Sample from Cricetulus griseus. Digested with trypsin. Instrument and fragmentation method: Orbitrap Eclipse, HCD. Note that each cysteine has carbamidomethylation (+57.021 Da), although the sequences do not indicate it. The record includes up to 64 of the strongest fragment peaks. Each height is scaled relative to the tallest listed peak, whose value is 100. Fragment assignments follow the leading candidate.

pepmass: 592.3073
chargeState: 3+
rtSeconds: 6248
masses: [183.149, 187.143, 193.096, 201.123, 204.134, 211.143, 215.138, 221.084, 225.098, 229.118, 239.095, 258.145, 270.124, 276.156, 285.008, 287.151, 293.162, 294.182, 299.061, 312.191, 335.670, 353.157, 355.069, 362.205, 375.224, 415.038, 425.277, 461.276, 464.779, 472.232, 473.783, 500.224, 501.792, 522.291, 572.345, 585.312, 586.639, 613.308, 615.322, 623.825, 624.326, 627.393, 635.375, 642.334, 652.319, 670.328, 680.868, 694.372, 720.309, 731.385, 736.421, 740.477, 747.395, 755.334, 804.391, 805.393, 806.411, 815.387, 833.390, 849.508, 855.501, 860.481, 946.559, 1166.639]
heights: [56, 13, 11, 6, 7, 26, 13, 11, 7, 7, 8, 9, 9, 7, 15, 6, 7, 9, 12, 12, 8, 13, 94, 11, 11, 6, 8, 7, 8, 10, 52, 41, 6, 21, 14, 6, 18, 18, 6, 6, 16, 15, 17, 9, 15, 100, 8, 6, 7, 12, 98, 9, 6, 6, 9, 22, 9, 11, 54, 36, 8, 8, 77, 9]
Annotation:
204.13 y2 +GK
627.39 y6
740.48 y7 +I
855.50 y8 +D
501.79 y9 2+ +F
623.83 y11 2+ +ED
755.33 b6-H2O
287.15 a2
586.64 precursor-NH3 3+
Best hit: QWTLEDFDIGRPLGK (high)
PTMs: none
Molecular formula: C81H123N21O24
Calculated mass: 1773.9050 Da
Error: -2.8 ppm
Matched intensity: 7%
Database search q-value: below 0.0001
Stretches of unproven order: Q1-L4, E5-D6, G10-L13, G14-K15